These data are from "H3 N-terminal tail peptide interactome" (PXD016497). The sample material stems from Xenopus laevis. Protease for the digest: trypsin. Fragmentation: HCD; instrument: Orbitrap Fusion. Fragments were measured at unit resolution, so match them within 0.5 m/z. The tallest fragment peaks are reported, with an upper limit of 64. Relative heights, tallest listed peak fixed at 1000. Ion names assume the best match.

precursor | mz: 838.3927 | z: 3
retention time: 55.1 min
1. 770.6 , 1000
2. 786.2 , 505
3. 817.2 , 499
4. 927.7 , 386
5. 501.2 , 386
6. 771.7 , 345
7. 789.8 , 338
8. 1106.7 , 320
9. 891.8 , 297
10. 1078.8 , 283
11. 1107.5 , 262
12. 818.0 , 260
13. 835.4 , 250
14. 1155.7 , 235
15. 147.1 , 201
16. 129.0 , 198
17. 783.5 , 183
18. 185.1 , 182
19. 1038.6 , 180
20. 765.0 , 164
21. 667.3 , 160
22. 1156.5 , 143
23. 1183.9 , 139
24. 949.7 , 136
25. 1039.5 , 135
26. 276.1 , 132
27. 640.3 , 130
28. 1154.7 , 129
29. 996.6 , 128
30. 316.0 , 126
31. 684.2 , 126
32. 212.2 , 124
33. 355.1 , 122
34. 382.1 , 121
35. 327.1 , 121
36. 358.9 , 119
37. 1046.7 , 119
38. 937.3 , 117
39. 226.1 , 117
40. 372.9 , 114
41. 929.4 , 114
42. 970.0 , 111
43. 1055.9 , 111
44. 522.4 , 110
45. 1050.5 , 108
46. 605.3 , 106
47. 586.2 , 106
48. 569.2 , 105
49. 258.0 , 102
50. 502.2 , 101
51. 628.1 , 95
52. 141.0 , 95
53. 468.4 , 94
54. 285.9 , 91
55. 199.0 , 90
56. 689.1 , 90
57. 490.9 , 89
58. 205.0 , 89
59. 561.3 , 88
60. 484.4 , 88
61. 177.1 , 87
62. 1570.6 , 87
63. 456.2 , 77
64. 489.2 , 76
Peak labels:
147.1  y1
276.1  y2
501.2  y4
1570.6  y13
786.2  y13(2+)
835.4  y14(2+)
891.8  y15(2+)
927.7  y16(2+)
1106.7  y20(2+)
770.6  y21(3+)
205.0  b2
358.9  b4
1055.9  b20(2+)
129.0  y1-H2O
258.0  y2-H2O
456.2  y11-H2O(3+)
177.1  a2
789.8  y22(3+) or b22(3+)
1183.9  b22(2+) or y22(2+)
502.2  y4 iso1
Ranking:
1. M[Oxidation]GPGGDEALVGEEVPRDWTPQEK | 0.99
PTMs: oxidation on M1 | Elemental formula: C107H165N29O39S | Theoretical neutral mass: 2512.1540 Da | Error: +0.9 ppm | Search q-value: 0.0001